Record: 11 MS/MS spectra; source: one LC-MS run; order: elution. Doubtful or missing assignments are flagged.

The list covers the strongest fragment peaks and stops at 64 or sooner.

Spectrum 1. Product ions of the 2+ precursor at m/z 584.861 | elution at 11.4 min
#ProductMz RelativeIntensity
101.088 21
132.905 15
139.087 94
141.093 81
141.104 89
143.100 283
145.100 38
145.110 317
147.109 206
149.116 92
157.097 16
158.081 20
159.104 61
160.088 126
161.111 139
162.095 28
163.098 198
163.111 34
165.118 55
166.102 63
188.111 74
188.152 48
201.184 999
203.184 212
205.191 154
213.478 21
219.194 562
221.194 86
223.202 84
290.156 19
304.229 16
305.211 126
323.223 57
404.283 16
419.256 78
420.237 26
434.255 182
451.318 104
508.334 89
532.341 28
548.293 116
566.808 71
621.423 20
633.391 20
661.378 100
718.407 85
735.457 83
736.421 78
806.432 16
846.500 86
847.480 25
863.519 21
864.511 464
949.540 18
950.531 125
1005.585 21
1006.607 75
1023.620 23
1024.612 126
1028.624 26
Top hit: unidentified

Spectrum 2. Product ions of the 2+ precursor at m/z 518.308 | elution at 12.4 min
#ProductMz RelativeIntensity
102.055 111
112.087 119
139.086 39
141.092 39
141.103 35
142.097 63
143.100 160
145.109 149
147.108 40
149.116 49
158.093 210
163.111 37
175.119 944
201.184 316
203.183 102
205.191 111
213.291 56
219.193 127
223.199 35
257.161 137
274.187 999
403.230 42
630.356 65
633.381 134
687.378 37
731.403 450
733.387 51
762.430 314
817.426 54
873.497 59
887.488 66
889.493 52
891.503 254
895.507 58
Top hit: [iTRAQ8plex]-GTVAEVR
Certainty: very low
Fragment ions:
y2	274.187
y1	175.119
b5	762.430
y1-NH3	158.093
y2-NH3	257.161
b4	633.381
immonium R-NH3	112.087
immonium E	102.055
y3	403.230

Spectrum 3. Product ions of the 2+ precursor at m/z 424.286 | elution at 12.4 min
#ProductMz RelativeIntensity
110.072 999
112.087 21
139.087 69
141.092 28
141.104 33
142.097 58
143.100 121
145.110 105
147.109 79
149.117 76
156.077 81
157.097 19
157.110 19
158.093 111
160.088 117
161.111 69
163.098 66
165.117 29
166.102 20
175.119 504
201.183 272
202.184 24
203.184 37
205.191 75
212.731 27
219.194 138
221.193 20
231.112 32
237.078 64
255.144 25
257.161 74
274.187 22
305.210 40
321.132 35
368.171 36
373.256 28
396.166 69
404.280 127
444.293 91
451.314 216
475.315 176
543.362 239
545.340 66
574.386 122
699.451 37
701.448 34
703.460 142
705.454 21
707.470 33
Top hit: no peptide assigned

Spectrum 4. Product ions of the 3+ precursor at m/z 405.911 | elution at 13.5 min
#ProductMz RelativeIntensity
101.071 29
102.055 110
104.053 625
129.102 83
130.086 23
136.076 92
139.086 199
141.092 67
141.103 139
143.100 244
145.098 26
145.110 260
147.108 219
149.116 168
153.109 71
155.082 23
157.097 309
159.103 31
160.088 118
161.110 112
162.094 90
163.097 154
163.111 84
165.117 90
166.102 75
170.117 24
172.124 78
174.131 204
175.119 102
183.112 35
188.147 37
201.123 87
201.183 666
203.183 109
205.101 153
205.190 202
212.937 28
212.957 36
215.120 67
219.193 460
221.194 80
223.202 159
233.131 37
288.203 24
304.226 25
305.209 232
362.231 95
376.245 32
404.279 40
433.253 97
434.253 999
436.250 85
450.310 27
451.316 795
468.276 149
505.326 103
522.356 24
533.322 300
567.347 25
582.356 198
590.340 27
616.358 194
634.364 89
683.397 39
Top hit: no reliable match

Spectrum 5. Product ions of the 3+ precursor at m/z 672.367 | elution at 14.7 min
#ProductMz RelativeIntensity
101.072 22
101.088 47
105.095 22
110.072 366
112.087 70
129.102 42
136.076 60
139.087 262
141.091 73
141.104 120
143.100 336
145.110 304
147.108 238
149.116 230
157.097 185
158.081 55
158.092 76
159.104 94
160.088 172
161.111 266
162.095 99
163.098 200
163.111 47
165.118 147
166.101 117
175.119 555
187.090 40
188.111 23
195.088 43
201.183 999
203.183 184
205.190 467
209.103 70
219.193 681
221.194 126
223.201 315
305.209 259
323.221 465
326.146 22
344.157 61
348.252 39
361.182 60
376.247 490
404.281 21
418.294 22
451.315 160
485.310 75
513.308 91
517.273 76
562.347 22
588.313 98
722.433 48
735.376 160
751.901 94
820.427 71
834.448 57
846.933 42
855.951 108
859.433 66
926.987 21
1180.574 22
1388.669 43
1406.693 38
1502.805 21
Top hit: unidentified

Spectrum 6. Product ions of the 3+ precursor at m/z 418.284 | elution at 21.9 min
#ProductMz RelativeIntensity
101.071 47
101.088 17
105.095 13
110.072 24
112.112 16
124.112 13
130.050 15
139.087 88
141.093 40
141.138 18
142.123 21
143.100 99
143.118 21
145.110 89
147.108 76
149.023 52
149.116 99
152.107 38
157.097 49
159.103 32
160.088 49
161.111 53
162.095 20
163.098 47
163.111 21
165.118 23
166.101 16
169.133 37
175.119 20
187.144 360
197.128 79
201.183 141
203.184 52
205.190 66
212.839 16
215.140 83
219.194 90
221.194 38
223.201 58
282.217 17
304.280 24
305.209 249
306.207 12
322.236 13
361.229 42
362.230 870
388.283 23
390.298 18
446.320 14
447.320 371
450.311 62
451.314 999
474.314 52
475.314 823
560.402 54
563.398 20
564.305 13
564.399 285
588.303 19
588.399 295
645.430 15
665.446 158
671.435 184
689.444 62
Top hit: no peptide assigned

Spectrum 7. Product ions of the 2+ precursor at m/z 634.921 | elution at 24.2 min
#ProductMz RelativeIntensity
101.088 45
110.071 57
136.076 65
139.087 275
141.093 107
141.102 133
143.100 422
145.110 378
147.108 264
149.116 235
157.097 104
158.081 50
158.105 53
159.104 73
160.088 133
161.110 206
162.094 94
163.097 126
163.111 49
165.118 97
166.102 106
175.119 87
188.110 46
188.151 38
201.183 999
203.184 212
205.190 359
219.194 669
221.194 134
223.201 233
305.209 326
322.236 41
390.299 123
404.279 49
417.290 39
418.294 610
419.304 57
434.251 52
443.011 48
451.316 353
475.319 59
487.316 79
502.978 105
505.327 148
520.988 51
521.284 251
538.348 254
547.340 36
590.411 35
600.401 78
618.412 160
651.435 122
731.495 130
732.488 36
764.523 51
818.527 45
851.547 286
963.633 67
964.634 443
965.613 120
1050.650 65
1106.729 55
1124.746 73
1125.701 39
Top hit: none found

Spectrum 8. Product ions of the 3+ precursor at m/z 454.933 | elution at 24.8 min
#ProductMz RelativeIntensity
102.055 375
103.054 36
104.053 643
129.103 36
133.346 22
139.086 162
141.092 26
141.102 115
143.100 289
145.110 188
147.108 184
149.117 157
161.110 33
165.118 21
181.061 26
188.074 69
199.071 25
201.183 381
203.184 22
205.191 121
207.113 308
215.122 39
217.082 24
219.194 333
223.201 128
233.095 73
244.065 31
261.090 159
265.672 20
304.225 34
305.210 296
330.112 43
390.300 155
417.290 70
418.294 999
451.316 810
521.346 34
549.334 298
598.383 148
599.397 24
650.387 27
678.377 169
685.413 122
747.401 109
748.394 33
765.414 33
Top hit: unassigned

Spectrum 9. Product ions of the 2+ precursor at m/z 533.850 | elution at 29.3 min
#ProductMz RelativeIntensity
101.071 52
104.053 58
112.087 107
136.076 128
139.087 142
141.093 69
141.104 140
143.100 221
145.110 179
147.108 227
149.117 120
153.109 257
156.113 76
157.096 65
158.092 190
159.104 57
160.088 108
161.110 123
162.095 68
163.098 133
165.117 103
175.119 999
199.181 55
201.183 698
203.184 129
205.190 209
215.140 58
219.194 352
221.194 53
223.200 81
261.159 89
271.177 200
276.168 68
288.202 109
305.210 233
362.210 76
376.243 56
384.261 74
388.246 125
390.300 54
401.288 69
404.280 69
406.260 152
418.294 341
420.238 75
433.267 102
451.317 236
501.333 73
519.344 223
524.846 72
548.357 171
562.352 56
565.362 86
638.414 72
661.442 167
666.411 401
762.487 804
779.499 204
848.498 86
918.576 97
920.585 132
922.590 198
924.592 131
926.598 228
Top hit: unassigned

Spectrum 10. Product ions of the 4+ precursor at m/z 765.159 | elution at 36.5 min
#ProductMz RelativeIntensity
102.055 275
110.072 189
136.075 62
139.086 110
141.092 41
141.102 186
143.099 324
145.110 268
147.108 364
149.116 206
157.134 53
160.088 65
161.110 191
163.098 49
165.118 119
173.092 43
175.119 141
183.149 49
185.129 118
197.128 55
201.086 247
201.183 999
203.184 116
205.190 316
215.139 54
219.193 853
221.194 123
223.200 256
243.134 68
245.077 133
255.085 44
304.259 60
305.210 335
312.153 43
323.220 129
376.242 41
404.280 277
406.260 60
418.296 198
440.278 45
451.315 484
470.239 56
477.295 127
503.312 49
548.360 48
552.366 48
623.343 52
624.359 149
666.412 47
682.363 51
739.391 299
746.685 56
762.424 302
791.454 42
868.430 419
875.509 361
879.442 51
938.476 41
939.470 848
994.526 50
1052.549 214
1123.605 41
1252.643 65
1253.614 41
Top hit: no peptide assigned

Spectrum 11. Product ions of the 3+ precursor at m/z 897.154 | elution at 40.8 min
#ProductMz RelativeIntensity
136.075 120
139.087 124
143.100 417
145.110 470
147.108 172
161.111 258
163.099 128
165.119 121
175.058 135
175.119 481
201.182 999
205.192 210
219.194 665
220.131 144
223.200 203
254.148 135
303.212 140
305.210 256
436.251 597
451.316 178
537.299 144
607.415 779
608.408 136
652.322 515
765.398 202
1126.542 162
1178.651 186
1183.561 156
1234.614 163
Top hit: [iTRAQ8plex]-MTDIM[Oxidation]SEGITIVEDINK[iTRAQ8plex]R
Certainty: low
Fragment ions:
y2	607.415
b1	436.251
b3	652.322
y1	175.119
intact tag	305.210
b4	765.398
b9-CH4SO	1234.614
b2	537.299

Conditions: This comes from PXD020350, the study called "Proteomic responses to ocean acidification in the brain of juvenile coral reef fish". Organism(s): Acanthochromis polyacanthus. Sample conditions: material: whole brain; time: juvenile, 5 weeks old; extract: protein, tryptic peptides, SCX fractionated; mixed channels: control and elevated CO2 (short-term, long-term, inter-generational) for sensitive and tolerant parental phenotypes. Digestion was done with trypsin. Spectrometer: Q Exactive HF.